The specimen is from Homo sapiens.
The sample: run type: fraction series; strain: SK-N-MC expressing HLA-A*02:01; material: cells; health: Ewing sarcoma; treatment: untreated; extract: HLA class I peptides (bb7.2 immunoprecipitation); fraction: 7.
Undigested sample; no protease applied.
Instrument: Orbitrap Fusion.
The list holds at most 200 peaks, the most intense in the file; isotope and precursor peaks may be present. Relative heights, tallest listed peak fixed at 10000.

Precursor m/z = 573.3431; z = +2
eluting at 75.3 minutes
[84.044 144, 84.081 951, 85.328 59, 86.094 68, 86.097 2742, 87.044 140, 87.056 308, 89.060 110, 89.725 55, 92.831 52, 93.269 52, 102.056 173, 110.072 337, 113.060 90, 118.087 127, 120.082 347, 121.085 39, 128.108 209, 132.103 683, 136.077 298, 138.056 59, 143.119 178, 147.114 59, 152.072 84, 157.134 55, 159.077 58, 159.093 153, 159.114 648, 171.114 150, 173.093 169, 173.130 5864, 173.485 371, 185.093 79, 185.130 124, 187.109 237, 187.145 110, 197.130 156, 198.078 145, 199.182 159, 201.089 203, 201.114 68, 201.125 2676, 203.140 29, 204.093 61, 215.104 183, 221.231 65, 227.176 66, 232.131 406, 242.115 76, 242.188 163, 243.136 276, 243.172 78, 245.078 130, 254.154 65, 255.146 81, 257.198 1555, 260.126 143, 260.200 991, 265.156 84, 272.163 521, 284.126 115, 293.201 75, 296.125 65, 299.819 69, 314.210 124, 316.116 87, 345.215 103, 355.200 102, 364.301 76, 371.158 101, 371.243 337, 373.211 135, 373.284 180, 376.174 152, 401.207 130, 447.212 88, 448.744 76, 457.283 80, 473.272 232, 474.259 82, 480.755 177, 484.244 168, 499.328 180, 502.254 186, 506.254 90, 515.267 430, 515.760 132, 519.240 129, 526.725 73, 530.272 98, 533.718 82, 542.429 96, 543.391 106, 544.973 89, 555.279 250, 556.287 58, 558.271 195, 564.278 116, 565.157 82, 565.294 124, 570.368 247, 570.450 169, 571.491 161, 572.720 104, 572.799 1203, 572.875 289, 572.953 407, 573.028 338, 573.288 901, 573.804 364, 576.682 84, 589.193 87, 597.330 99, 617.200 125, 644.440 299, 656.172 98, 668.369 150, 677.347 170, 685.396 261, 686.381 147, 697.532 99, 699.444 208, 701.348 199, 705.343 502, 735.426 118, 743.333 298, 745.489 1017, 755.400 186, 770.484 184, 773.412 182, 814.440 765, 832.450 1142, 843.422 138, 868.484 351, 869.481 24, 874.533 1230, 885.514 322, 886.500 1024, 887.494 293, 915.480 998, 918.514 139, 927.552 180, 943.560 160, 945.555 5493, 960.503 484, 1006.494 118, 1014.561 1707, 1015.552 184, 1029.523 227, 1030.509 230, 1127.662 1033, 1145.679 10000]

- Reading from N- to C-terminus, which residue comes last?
  L/I, leucine or isoleucine.

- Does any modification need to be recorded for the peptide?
  No modifications to list.

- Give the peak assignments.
  173.130 (a(2)), 86.097 (imm(L/I)), 201.125 (b(2)), 874.533 (y(8)), 886.500 (b(9)), 745.489 (y(7)), 260.200 (y(2)), 84.081 (imm(K-NH3)), 132.103 (y(1)), 272.163 (b(3)), 868.484 (b(9)-H2O), 644.440 (y(6)), 201.089 (int. AE), 755.400 (b(8)-H2O), 502.254 (b(5)), 773.412 (b(8)), 927.552 (y(9)-H2O), 373.284 (y(3)), 143.119 (int. GL-CO), 102.056 (imm(E)), 173.093 (int. AE-CO), 484.244 (b(5)-H2O), 242.188 (y(2)-H2O), 199.182 (int. LI-CO), 171.114 (int. GL), 84.044 (imm(E-H2O)), 260.126 (int. TTG), 373.211 (a(4)), 401.207 (b(4)), 185.130 (int. LA), 314.210 (y(6)-NH3 2+), 543.391 (y(5)), 474.259 (a(5)), 243.172 (y(2)-NH3), 242.115 (int. TTG-H2O), 227.176 (int. LI), 254.154 (b(3)-H2O), 159.077 (int. TG), 157.134 (int. LA-CO), 869.481 (b(9)-H2O M+1)

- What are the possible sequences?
  - SLAETTGLIKL | 99%
Probable second peptide in the scan: SVYAHFPINV (2+), giving 118.087 (y(1)), 187.109 (b(2)), 232.131 (y(2)), 345.215 (y(3)), 558.271 (b(5)), 705.343 (b(6)), 915.480 (b(8)), 960.503 (y(8)), 1029.523 (b(9))